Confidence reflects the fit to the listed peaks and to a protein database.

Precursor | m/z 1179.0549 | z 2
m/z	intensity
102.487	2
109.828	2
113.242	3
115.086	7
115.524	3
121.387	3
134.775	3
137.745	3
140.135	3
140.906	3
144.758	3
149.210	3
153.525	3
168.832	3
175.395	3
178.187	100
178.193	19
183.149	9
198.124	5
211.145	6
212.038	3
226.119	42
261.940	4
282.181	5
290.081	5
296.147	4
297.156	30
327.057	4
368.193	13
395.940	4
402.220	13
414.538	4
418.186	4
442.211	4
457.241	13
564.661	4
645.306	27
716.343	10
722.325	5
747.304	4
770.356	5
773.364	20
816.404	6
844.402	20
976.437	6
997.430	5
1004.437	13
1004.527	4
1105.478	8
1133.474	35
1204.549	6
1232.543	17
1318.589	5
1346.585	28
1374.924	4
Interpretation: [+229.1629]-GDQDAGAC[+57.0215]EVNPLAC[+57.0215]LPQAAA (99%)
Modified residues: a TMT 6/10/11-plex tag on the N-terminus, carbamidomethylation on C8 and carbamidomethylation on C15
Molecular formula: C94[13C]4H158N27[15N]O35S2
Calculated mass: 2356.0990 Da
Precursor error: -1.6 ppm
Explained intensity: 49%
Cleavages seen: 10 of 20
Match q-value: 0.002
Protein: Amine oxidase [copper-containing] 3 (AOC3, Q16853)
Observed mass: 2356.095 Da
Interpreted peaks: {"457.241": "y5", "402.220": "b2", "645.306": "b4", "716.343": "b5", "773.364": "b6", "844.402": "b7", "1004.437": "b8", "1133.474": "b9", "1232.543": "b10", "1346.585": "b11", "816.404": "a7", "976.437": "a8", "1105.478": "a9", "1204.549": "a10", "1318.589": "a11", "282.181": "PLA internal", "297.156": "PQA internal", "368.193": "PQAA internal", "442.211": "PLAC[+57.0215] internal"}

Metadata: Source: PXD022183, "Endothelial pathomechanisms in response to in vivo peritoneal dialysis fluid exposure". The analysed material came from Homo sapiens. Enzyme: trypsin. How were the spectra acquired? On Q Exactive, using HCD.